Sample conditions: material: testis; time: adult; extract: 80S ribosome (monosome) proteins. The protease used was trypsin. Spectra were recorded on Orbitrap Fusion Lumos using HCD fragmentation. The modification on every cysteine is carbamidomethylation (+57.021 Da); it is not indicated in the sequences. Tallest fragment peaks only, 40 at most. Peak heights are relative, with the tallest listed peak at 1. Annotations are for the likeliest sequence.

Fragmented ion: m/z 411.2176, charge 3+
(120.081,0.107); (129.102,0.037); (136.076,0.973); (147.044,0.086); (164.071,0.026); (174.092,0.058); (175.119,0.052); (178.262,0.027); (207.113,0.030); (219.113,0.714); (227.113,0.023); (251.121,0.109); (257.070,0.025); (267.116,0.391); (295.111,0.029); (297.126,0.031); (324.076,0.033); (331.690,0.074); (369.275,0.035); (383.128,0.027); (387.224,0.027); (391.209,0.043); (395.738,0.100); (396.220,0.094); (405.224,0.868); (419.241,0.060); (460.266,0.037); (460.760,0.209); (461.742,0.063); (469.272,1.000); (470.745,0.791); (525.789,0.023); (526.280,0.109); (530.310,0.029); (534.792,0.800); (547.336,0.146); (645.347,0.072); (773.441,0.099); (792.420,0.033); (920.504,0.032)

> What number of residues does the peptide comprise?
The peptide is 9 residues long.

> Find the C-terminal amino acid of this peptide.
Lysine, symbol K.

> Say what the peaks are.
547.336 -> y4 | 395.738 -> y6^2 +SR | 469.272 -> y7^2 +F | 534.792 -> y8^2 +M | 295.111 -> b2 +YM | 129.102 -> y1-H2O | 530.310 -> y4-NH3 | 773.441 -> y6-NH3 | 387.224 -> y6-NH3^2 | 920.504 -> y7-NH3 | 460.266 -> y7-H2O^2 | 460.760 -> y7-NH3^2 | 525.789 -> y8-H2O^2 | 526.280 -> y8-NH3^2 | 267.116 -> a2 | 391.209 -> int(FSR) | 120.081 -> F immonium | 136.076 -> Y immonium

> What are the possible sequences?
YMFSRPFRK, 99%

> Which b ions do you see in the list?
b2.

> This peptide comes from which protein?
Large ribosomal subunit protein eL21 (Rpl21, O09167), residues 13 to 21.

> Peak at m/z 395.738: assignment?
m/z 395.738 is y6^2: the last 6 residues (SRPFRK), charge 2+.

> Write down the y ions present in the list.
y4, y6, y7 and y8.